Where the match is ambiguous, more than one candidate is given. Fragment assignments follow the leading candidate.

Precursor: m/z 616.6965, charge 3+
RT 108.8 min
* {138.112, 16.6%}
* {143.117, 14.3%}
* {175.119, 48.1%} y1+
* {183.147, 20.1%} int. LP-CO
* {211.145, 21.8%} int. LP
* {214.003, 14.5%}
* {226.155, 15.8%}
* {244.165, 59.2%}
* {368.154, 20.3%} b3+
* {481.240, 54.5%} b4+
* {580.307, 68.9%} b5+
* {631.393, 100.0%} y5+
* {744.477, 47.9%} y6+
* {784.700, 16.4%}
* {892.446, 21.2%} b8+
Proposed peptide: ETHLVPSQLVLPLFVR
Est. probability: 90%
Modified residues: none; Chemical formula: C87H142N22O22; Monoisotopic mass: 1847.0669 Da; Mass error: +0.4 ppm; Matched intensity: 75%; Cleavages seen: 7 of 15; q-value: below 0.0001; Measured neutral mass: 1847.068 Da; Residues whose order the peaks leave open: E1-H3, P6-Q8, L9-V10, P12-V15

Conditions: Species of origin: Microbacterium sp. LEw-1055. Sample details: strain: Viu22. Peptides were produced with trypsin as the protease. Run on Q Exactive HF.